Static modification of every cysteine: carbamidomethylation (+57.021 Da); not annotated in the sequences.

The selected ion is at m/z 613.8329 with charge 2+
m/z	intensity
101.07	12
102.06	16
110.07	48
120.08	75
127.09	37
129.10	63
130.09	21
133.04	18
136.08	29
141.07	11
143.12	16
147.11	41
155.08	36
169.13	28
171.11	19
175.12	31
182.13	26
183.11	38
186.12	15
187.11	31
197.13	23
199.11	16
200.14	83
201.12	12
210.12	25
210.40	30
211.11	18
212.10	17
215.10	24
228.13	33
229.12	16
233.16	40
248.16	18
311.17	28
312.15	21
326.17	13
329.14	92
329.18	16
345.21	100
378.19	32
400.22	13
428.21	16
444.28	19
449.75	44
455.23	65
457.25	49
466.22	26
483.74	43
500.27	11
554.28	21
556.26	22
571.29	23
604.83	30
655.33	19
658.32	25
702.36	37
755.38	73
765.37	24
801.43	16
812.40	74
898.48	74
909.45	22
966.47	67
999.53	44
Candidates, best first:
  QVTPVEEVPTK 99%
Calculated monoisotopic mass: 1225.6554 Da; Precursor error: -3.4 ppm; Matched intensity: 39%; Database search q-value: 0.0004; Protein match: Titin-like isoform X3 (LOC116288075, A0A6P8HDK5); Residues: 6533-6543; Measured neutral mass: 1225.651 Da; Residues whose order the peaks leave open: Q1-V2
Labelled peaks:
147.11: y1 +K
248.16: y2 +T
345.21: y3 +P
444.28: y4 +V
702.36: y6 +EE
801.43: y7 +V
898.48: y8 +P
449.75: y8++
999.53: y9 +T
500.27: y9++
228.13: b2 +QV
329.18: b3 +T
129.10: y1-H2O
130.09: y1-NH3
210.12: b2-H2O
211.11: b2-NH3
311.17: b3-H2O
312.15: b3-NH3
765.37: b7-H2O
101.07: a1
200.14: a2
604.83: prec-H2O++
326.17: internal-PVE
554.28: internal-PVEEV
102.06: immonium E

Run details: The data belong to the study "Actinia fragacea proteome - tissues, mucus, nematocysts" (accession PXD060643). The sample was prepared from Actinia fragacea. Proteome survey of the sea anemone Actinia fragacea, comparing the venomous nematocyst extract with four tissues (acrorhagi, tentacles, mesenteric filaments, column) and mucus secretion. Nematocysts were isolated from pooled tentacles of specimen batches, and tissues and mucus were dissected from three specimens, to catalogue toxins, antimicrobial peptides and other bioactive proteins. Recorded for this sample: extract: SDT buffer protein extract, trypsin digest. The enzyme used for digestion was trypsin. How were the spectra acquired? On Q Exactive HF, using HCD.